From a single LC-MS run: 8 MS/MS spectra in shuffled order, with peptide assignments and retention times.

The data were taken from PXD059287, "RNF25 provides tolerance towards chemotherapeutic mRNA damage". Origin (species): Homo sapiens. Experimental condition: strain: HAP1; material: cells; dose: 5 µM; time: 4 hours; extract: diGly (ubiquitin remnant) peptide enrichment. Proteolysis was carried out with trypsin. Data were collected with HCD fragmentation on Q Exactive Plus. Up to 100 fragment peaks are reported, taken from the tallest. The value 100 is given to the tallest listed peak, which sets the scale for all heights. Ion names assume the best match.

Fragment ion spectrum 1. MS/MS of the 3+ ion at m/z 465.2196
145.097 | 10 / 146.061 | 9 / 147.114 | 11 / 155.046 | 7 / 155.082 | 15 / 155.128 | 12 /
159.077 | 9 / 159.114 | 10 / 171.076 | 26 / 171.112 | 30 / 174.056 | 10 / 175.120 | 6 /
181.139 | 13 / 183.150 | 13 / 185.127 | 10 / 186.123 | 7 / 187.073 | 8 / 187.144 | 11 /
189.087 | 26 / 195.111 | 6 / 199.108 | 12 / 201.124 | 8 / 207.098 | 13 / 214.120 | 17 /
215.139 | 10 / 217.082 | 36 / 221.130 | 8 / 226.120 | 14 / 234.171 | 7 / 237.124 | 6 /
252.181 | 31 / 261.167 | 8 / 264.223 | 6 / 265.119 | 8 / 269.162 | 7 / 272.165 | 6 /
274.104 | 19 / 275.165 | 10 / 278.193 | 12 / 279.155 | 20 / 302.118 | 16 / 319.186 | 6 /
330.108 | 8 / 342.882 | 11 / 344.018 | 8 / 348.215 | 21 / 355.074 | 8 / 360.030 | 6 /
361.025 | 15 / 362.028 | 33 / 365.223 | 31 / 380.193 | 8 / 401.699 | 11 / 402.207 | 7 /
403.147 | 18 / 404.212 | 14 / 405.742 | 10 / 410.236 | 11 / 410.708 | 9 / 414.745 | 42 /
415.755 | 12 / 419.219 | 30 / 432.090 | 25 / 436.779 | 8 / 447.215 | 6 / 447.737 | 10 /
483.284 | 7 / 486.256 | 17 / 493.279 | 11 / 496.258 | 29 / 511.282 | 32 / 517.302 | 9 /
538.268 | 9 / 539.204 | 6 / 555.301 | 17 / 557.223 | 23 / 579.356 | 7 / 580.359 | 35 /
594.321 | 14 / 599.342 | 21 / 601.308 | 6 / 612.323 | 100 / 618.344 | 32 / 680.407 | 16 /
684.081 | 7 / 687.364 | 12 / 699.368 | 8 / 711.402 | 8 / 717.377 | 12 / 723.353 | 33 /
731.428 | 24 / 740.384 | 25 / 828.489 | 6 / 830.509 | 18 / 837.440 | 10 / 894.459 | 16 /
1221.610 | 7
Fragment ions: y1 +R(+10) 185.127 | y4 +WSP 555.301 | y5 +G 612.323 | y6 +Q 740.384 | y7 +P 837.440 | y7(2+) 419.219 | y8 +G 894.459 | y8(2+) 447.737 | y9(2+) +P 496.258 | b2 +TD 217.082 | b3 +G 274.104 | b4 +E 403.147 | b6 +PG 557.223 | y4-NH3 538.268 | y6-NH3 723.353 | y7-NH3(2+) 410.708 | b6-H2O 539.204 | a2 189.087
Leading candidate: TDGEPGPQGWSPR(+10)
Reliability: very strong, 99%
Eluted at 35.0 min

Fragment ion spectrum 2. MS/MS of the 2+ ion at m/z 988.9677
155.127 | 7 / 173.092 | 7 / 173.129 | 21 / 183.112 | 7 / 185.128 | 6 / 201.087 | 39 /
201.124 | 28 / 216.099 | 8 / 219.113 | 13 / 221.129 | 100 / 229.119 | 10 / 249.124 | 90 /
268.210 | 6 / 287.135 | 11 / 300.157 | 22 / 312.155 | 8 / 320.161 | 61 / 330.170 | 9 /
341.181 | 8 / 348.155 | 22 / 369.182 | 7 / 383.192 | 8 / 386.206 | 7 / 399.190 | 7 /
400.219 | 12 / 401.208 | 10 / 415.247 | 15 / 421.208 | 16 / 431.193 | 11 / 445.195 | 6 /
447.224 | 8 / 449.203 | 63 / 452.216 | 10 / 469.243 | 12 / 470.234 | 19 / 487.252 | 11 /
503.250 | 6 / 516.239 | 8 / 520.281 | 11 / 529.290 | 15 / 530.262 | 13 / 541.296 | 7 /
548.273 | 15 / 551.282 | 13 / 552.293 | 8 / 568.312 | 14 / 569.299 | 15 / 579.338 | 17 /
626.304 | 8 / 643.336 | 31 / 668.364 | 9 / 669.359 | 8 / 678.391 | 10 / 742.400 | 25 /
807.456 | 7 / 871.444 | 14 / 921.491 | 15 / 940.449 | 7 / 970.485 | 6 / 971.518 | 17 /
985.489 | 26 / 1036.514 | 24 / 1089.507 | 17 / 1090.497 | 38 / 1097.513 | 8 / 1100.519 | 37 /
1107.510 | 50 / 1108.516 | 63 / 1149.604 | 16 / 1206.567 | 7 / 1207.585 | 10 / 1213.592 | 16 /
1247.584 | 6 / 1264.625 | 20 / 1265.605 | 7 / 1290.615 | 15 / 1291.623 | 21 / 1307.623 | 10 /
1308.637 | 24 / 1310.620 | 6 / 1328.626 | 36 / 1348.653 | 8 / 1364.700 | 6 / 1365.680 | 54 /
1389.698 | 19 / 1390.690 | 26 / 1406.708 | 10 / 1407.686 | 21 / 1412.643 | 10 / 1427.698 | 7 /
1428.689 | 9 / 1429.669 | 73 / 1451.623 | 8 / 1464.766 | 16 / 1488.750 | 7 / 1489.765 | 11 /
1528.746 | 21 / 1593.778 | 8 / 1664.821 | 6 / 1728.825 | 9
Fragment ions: y1 +K(+8) 155.127 | y2 +L 268.210 | y3 +M(ox) 415.247 | y4 +N 529.290 | y5 +N 643.336 | y6 +V 742.400 | y7 +E 871.444 | y8 +N 985.489 | y9 +D 1100.519 | y10 +L 1213.592 | y11 +D 1328.626 | y12 +T 1429.669 | y13 +V 1528.746 | y15 +AE 1728.825 | b2 +TF 249.124 | b3 +A 320.161 | b4 +E 449.203 | b5 +V 548.273 | y5-CH4SO 579.338 | y5-NH3 626.304 | y8-CH4SO 921.491 | y9-CH4SO 1036.514 | y10-CH4SO 1149.604 | y11-CH4SO 1264.625 | y11-H2O 1310.620 | y12-CH4SO 1365.680 | y12-NH3 1412.643 | y14-CH4SO 1593.778 | y15-CH4SO 1664.821 | b4-H2O 431.193 | b5-H2O 530.262 | a2 221.129 | a4 421.208 | a5 520.281 | int AEV 300.157 | int FAE 348.155 | int EVTD 445.195 | int FAEV 447.224
Leading candidate: TFAEVTDLDNEVNNM(ox)LK(+8)
Reliability: very strong, 99%
Eluted at 60.5 min

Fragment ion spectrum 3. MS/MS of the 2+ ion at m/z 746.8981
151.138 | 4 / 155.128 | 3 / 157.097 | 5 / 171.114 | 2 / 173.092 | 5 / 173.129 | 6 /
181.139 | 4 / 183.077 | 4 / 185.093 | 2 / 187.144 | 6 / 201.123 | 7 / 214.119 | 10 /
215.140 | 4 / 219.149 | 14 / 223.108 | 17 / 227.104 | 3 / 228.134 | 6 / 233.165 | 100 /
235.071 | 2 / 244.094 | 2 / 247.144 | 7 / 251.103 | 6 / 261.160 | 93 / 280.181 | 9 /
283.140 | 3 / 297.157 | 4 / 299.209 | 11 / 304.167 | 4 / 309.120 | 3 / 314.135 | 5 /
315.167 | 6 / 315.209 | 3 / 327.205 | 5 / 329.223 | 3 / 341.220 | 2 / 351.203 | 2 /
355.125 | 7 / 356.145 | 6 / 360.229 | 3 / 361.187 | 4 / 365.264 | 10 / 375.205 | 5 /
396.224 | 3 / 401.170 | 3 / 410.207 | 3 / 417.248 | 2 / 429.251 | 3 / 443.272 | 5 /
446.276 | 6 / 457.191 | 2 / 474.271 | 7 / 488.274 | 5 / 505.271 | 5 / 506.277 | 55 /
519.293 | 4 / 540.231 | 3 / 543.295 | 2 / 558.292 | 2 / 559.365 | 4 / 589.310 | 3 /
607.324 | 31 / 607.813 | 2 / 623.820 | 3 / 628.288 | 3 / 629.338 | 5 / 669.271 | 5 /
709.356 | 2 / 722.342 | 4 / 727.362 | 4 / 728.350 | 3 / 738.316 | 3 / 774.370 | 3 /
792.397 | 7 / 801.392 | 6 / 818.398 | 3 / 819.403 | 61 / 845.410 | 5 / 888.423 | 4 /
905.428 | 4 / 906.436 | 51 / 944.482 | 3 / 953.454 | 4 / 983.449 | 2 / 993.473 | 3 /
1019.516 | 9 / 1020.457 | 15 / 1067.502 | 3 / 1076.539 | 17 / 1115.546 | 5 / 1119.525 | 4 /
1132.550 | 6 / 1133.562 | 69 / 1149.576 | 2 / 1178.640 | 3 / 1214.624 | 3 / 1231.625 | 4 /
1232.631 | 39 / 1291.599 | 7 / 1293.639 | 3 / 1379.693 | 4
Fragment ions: y1 +K(+4) 151.138 | y2 +E 280.181 | y4 +PE 506.277 | y5 +T 607.324 | y7 +PD 819.403 | y7(2+) 410.207 | y8 +S 906.436 | y9 +L 1019.516 | y10 +G 1076.539 | y11 +G 1133.562 | y12 +V 1232.631 | y13 +F 1379.693 | b2 +IF 261.160 | b3 +V 360.229 | b4 +G 417.248 | b5 +G 474.271 | y5-H2O 589.310 | y7-H2O 801.392 | y8-H2O 888.423 | y11-H2O 1115.546 | y12-H2O 1214.624 | y12-H2O(2+) 607.813 | a2 233.165 | a5 446.276 | int VG 157.097 | int GL 171.114 | int LS-CO 173.129 | int SP 185.093 | int LS 201.123 | int VGG 214.119 | int FV-CO 219.149 | int PE 227.104 | int GGL 228.134 | int FV 247.144 | int FVG 304.167 | int PDT 314.135 | int GGLS 315.167 | int VGGL 327.205 | int PEE 356.145 | int FVGG 361.187 | int SPDT 401.170 | int TPEE 457.191 | int PDTPE 540.231 | int PDTPEE 669.271
Leading candidate: IFVGGLSPDTPEEK(+4)
Reliability: very strong, 99%
Eluted at 51.4 min

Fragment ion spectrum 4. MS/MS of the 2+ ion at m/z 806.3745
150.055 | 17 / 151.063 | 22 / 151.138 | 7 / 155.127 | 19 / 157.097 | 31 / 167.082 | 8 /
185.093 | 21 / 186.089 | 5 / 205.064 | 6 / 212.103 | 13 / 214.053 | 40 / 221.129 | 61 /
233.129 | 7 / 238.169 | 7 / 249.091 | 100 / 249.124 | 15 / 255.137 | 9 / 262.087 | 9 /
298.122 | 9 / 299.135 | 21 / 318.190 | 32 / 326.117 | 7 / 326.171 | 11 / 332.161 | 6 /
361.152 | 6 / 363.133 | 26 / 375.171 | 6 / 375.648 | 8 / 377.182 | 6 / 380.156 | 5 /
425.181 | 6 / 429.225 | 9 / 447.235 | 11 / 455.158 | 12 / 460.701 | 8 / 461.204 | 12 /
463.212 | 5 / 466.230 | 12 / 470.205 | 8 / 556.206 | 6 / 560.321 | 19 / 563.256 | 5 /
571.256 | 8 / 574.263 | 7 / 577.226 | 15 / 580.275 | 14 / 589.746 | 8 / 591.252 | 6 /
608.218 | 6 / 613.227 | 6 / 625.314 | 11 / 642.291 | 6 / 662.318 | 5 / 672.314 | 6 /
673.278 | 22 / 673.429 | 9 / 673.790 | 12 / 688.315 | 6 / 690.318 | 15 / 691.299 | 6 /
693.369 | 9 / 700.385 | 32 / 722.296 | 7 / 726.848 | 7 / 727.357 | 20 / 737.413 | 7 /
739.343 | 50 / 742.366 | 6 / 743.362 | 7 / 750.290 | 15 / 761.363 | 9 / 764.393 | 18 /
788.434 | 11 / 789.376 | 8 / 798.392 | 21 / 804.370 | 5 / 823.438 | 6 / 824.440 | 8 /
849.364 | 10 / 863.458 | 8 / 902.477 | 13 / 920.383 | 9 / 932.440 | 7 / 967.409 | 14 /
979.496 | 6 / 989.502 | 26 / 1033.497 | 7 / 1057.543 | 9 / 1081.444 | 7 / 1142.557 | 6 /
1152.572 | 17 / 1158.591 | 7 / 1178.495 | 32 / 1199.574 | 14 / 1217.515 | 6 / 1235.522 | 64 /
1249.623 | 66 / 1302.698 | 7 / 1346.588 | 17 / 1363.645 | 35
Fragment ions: y1 +K(+8) 155.127 | y2 +Y 318.190 | y3 +E 447.235 | y4 +L 560.321 | y6 +DI 788.434 | y7 +N 902.477 | y8 +S 989.502 | y9 +Y 1152.572 | y10 +P 1249.623 | y10(2+) 625.314 | y11 +N 1363.645 | b2 +TM(ox) 249.091 | b3 +N 363.133 | y3-H2O 429.225 | b2-CH4SO 185.093 | b3-CH4SO 299.135 | int PYSND 577.226
Leading candidate: TM(ox)NPYSNDILEYK(+8)
Reliability: very strong, 99%
Eluted at 50.3 min

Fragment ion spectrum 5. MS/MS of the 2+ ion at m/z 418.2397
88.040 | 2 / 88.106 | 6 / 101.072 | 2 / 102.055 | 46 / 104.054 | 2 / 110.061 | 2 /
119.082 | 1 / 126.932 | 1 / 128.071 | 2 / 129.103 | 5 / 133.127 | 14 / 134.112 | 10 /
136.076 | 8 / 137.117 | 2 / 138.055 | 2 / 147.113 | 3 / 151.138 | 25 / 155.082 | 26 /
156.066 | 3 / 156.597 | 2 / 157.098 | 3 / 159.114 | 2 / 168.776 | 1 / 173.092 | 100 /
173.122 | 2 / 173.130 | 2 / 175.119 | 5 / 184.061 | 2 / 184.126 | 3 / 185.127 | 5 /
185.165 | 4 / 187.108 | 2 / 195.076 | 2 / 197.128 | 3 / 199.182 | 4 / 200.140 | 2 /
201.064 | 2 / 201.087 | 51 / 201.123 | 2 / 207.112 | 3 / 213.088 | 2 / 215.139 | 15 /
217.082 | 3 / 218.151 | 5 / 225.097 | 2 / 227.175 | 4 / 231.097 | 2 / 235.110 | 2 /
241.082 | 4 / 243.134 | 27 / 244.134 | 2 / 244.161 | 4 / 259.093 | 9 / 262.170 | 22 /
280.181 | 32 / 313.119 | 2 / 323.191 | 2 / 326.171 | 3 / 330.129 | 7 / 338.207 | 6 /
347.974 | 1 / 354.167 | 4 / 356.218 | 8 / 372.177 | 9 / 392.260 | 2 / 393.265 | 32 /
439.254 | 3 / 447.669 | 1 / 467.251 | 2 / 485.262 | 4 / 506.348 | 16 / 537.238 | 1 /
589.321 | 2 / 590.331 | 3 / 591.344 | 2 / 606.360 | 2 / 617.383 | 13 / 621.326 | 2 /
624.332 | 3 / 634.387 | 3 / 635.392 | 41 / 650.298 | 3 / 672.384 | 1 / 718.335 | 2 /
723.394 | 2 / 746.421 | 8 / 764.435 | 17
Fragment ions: y1 +K(+4) 151.138 | y2 +E 280.181 | y3 +L 393.265 | y4 +I 506.348 | y5 +E 635.392 | y6 +E 764.435 | b2 +AE 201.087 | b3 +E 330.129 | y1-H2O 133.127 | y1-NH3 134.112 | y2-H2O 262.170 | y5-H2O 617.383 | y6-H2O 746.421 | a2 173.092 | int IL-CO 199.182 | int EI-CO 215.139 | int IL 227.175 | int EE-CO 231.097 | int EE-H2O 241.082 | int EI 243.134 | int EE 259.093 | int EIL-H2O 338.207 | int EEI-H2O 354.167 | int EIL 356.218 | int EEI 372.177 | int EEIL 485.262 | immonium E 102.055
Leading candidate: AEEILEK(+4)
Reliability: very strong, 99%
Eluted at 27.2 min

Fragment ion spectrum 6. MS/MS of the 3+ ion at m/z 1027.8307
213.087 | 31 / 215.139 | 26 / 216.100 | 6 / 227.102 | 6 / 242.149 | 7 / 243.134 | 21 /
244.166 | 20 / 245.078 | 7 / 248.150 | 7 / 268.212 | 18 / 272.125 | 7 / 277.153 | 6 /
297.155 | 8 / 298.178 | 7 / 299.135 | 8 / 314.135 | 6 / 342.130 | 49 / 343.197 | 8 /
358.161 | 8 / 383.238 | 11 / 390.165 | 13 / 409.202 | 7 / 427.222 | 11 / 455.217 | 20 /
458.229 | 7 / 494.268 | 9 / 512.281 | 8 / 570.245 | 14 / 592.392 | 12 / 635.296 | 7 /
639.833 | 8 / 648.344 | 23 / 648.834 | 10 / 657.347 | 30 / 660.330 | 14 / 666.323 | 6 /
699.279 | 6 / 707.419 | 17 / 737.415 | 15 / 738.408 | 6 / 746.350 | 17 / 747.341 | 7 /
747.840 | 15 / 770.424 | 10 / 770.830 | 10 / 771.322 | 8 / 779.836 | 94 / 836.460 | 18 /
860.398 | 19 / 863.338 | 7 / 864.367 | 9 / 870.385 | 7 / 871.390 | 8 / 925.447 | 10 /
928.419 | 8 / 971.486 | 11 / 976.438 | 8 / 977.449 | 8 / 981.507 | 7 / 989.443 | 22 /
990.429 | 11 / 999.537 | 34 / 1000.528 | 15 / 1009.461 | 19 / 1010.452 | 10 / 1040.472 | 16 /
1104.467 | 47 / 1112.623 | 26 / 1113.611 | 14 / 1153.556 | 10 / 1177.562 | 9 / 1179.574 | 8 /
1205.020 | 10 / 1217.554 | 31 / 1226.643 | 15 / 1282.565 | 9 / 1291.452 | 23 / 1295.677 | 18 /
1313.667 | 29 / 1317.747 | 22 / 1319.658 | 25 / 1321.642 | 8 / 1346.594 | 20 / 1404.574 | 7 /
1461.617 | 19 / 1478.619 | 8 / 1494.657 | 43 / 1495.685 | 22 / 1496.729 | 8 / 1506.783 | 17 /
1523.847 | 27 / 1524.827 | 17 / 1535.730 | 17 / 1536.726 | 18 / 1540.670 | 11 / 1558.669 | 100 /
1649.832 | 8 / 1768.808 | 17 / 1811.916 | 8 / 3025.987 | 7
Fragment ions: y2 +IK(+8) 268.212 | y3 +D 383.238 | y4 +E 512.281 | y6 +SM(ox) 746.350 | y7 +N 860.398 | y8 +E 989.443 | y9 +D 1104.467 | y10 +I 1217.554 | y11 +E 1346.594 | y12 +D 1461.617 | y13 +P 1558.669 | y13(2+) 779.836 | y15 +PL 1768.808 | y16(2+) +S 928.419 | b2 +TL 215.139 | b3 +Q 343.197 | b5 +K(+8)L 592.392 | b6 +D 707.419 | b7 +E 836.460 | b8 +Y 999.537 | b9 +L 1112.623 | b10 +N 1226.643 | b11 +S 1313.667 | b11(2+) 657.347 | b13 +PL 1523.847 | y4-H2O 494.268 | y10-CH4SO 1153.556 | y13-H2O 1540.670 | y13-CH4SO(2+) 747.840 | y13-H2O(2+) 770.830 | y13-NH3(2+) 771.322 | y17-H2O(2+) 976.438 | b8-H2O 981.507 | b11-H2O 1295.677 | b11-H2O(2+) 648.344 | b11-NH3(2+) 648.834 | b13-NH3 1506.783 | int PD 213.087 | int LQ 242.149 | int EI 243.134 | int DE 245.078 | int YL 277.153 | int SPL 298.178 | int NSP 299.135 | int PDE 342.130 | int LDE 358.161 | int LPDE 455.217 | int PDEID 570.245
Leading candidate: TLQK(+8)LDEYLNSPLPDEIDENSM(ox)EDIK(+8)
Reliability: very strong, 99%
Eluted at 64.9 min

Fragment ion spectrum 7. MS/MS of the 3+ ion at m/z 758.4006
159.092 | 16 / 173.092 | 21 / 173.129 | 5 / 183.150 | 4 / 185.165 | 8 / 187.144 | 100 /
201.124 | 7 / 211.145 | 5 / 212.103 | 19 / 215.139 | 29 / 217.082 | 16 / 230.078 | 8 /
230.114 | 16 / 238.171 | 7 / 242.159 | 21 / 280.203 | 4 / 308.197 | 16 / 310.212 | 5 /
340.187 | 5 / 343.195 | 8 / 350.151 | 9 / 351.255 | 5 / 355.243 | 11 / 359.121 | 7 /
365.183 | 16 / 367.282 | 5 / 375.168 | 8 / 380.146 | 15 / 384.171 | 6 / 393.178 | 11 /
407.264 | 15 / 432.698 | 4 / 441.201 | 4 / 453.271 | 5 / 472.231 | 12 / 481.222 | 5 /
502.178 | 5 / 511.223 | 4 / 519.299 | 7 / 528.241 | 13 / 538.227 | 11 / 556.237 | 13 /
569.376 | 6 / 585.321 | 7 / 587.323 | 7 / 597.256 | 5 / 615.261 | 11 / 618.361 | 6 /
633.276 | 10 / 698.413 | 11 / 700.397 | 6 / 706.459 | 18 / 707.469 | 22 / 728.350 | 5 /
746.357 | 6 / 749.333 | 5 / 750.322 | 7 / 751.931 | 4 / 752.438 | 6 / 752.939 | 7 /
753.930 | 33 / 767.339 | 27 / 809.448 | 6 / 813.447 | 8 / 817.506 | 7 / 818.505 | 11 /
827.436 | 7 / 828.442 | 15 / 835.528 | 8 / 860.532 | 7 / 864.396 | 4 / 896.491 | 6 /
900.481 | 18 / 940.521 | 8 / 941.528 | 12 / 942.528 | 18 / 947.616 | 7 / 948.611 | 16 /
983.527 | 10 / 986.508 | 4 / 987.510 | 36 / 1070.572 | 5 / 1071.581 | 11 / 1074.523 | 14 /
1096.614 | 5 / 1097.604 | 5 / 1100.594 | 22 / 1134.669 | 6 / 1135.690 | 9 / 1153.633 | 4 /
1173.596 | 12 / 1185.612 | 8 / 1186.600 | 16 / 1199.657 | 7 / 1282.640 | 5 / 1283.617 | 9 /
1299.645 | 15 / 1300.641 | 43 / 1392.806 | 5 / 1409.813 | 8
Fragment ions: y2 +SK(+8) 242.159 | y3 +I 355.243 | y5 +TL 569.376 | y6 +E 698.413 | y7 +D 813.447 | y8 +S 900.481 | y9 +S 987.510 | y10 +L 1100.594 | y11 +V 1199.657 | y13 +PL 1409.813 | y14(2+) +P 753.930 | b2 +TA 173.092 | b3 +G 230.114 | b4 +Y 393.178 | b5 +Y 556.237 | b7 +PN 767.339 | b8 +P 864.396 | b10 +PL 1074.523 | b11 +V 1173.596 | b3-H2O 212.103 | b4-H2O 375.168 | b5-H2O 538.227 | b7-H2O 749.333 | a4 365.183 | int PPL 308.197 | int PLV 310.212 | int PPLV 407.264 | int PNPPLV 618.361
Leading candidate: TAGYYPNPPLVLSSDETLISK(+8)
Reliability: very strong, 99%
Eluted at 70.3 min

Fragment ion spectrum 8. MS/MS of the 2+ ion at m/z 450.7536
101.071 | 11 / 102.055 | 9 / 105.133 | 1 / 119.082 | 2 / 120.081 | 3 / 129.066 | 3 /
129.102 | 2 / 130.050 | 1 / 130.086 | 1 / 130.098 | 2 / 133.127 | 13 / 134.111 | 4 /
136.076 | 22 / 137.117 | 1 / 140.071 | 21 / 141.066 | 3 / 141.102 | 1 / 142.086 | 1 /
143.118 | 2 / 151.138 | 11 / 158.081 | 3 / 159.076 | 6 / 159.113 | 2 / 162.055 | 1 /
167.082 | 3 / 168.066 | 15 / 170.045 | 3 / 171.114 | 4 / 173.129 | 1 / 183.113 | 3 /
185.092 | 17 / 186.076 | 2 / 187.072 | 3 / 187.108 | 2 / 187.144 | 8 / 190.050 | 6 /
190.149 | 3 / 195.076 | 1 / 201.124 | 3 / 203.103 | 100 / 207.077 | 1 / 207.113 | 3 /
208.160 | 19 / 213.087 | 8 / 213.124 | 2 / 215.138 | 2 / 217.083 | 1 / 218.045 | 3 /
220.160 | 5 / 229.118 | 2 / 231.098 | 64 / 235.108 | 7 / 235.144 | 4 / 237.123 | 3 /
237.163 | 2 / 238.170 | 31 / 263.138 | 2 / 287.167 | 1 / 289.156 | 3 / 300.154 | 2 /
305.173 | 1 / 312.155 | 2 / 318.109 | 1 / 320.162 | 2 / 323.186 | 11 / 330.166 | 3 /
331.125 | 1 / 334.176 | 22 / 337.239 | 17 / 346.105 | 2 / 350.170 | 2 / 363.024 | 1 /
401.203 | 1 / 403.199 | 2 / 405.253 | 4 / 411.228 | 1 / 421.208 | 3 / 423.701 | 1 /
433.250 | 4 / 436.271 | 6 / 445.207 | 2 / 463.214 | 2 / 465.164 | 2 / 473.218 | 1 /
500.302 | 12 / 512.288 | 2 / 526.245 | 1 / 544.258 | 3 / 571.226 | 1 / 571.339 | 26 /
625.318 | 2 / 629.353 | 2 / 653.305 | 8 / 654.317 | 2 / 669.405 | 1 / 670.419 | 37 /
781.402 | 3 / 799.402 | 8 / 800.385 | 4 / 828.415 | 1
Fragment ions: y1 +K(+4) 151.138 | y2 +S 238.170 | y3 +V 337.239 | y4 +Y 500.302 | y5 +A 571.339 | b2 +TE 231.098 | b3 +V 330.166 | b4 +A 401.203 | y1-H2O 133.127 | y1-NH3 134.111 | y2-H2O 220.160 | b2-H2O 213.087 | b3-H2O 312.155 | a2 203.103 | int VA-CO 143.118 | int VS-CO 159.113 | int VA 171.114 | int VS 187.108 | int EV-CO 201.124 | int AY-CO 207.113 | int EV 229.118 | int AY 235.108 | int YV-CO 235.144 | int YV 263.138 | int EVA 300.154 | int VAY 334.176 | int YVS 350.170 | int AYVS 421.208 | immonium E 102.055 | immonium Y 136.076
Leading candidate: TEVAYVSK(+4)
Reliability: very strong, 99%
Eluted at 26.0 min